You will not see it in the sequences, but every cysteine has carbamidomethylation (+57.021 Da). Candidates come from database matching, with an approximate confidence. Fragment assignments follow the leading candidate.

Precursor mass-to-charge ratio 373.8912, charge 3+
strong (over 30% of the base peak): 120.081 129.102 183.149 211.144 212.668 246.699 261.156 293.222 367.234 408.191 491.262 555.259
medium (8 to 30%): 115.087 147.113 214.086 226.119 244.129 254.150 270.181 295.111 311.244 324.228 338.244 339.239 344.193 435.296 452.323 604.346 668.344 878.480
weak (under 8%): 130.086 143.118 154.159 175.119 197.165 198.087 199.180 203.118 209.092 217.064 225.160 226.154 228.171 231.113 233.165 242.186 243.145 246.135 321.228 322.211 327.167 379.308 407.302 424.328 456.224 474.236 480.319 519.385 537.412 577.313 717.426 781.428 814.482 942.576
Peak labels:
y1 147.11
y2 261.16
y3 408.19
y4 555.26
y5 668.34
y6 781.43
y7 878.48
b2 242.19
b3 339.24
b4 452.32
y1-18 129.10
y1-17 130.09
y2-18 243.15
y2-17 244.13
y3-64 344.19
y4-64 491.26
y5-64 604.35
y6-64 717.43
y7-64 814.48
y8-64 942.58
b2-17 225.16
b3-18 321.23
b3-17 322.21
b4-17 435.30
a3 311.24
a4 424.33
internal PIL 324.23
F immonium 120.08
Putative peptide: IKPILFM[+15.9949]NK - very high
Calculated monoisotopic mass: 1118.6522 Da
Intensity explained: 55%
Precursor neutral mass: 1118.652 Da

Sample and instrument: Species in the dataset: Spodoptera frugiperda and Trichoplusia ni. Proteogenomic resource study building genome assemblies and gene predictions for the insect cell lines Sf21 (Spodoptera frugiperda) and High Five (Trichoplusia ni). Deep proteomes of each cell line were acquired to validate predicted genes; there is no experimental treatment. The sample: strain: Sf21; material: cells; extract: tryptic peptides, high pH reversed-phase prefractionated; method: MaxQuant Andromeda peak list, HCD FTMS. Digested with trypsin. These are deconvoluted peaks, so an ion of higher charge, the precursor included, can appear at its 1+ m/z.